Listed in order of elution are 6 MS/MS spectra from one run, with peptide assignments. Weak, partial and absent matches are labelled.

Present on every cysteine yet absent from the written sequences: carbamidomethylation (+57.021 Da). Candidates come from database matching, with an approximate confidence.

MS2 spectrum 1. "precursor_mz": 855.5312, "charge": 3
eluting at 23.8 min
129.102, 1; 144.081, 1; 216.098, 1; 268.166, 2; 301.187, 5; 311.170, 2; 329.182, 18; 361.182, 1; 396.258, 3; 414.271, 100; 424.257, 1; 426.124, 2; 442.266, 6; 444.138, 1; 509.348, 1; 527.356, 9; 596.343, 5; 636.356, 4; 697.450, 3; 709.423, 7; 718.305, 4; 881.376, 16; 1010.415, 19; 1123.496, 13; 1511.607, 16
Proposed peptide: none found
Neutral mass: 2563.572 Da

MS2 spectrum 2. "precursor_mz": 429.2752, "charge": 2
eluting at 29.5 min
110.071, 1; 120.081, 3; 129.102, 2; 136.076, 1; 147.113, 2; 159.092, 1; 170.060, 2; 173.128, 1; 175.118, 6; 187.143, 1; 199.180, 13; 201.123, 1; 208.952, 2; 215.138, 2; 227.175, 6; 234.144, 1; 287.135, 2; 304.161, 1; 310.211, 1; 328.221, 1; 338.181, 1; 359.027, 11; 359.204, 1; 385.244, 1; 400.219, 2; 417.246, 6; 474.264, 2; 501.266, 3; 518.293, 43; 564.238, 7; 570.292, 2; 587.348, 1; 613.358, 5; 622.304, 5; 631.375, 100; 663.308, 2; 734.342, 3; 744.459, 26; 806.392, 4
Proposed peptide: LLLTAGAAK, 0.95
Precursor error: -2.7 ppm | Intensity explained: 75% | Cleavages seen: 5 of 8 | Neutral mass: 856.536 Da
Ions assigned:
- y1, 147.113
- y5, 417.246
- y6, 518.293
- y7, 631.375
- y8, 744.459
- b2, 227.175
- y1-H2O, 129.102
- y2-NH3, 201.123
- y5-NH3, 400.219
- y6-NH3, 501.266
- a2, 199.180
- int. LT-CO, 187.143
- int. LT, 215.138
- int. LLT-H2O, 310.211
- int. LLT, 328.221

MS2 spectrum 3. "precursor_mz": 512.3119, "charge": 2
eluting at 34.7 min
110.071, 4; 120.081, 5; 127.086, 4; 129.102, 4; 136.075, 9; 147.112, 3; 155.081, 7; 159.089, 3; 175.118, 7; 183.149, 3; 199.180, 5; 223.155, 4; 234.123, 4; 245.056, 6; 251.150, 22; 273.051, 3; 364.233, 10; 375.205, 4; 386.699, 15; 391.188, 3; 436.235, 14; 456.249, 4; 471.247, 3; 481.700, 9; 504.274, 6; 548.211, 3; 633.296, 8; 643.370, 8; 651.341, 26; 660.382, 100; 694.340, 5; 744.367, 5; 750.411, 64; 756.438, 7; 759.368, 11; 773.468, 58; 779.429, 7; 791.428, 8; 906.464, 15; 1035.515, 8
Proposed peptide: LHLPFLQR, 0.35; something else, 0.65
Neutral mass: 1022.609 Da
Ions assigned:
- y1, 175.118
- y5, 660.382
- y6, 773.468
- b2, 251.150
- b3, 364.233
- y6-NH3, 756.438
- a2, 223.155
- immonium H, 110.071
- immonium F, 120.081

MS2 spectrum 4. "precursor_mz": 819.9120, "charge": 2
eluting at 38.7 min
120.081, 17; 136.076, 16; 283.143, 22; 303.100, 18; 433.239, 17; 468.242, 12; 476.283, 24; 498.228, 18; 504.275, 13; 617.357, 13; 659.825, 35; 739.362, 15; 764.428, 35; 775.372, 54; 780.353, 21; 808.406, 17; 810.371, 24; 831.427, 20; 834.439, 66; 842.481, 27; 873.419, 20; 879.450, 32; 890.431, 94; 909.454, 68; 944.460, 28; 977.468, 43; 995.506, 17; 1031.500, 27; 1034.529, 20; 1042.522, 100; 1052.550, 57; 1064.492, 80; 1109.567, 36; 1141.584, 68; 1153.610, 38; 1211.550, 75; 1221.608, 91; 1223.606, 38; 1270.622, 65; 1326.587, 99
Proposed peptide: (+42.01)-MELNSLGLGDKYEK, 0.50; something else, 0.50
Neutral mass: 1637.809 Da
Ions assigned:
- y6, 739.362
- y8, 909.454
- y10, 1109.567
- y11, 1223.606
- b2, 303.100
- immonium Y, 136.076

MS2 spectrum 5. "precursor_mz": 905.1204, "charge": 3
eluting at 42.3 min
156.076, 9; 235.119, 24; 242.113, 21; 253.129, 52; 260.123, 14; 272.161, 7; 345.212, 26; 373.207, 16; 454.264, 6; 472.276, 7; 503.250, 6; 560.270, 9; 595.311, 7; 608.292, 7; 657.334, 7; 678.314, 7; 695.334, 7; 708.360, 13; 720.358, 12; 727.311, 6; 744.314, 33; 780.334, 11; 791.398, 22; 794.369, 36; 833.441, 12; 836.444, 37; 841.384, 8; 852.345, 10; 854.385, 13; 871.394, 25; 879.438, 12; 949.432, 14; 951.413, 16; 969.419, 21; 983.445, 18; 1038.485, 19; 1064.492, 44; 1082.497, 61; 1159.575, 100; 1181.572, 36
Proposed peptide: not identified
Neutral mass: 2712.339 Da

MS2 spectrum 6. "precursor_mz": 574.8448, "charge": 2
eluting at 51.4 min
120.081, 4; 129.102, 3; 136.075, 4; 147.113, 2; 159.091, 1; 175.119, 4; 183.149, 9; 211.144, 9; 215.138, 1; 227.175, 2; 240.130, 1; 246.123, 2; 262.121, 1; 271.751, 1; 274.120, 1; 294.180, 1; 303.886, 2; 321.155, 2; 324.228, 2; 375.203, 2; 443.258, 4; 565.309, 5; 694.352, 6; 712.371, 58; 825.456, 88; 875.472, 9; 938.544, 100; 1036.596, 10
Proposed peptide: no reliable match
Neutral mass: 1147.675 Da

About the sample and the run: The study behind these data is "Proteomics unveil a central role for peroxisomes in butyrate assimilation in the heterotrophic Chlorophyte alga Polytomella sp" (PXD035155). Origin (species): Polytomella sp. SAG 198.80. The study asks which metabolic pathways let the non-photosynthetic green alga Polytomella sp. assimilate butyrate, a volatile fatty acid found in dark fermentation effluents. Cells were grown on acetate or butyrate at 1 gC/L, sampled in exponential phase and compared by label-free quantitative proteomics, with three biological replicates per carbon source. Total cell proteins stacked in 12% SDS-PAGE, in-gel trypsin digestion; nanoLC-MS/MS on Ultimate 3000 RSLCnano with C18 column (80 min gradient) and Q Exactive HF; label-free MS1 quantification. Conditions of this sample: strain: SAG 198.80; material: cells; medium: HBP medium with butyrate (1 gC/L); time: exponential growth phase. Protease: trypsin. The measurements were made on Q Exactive HF.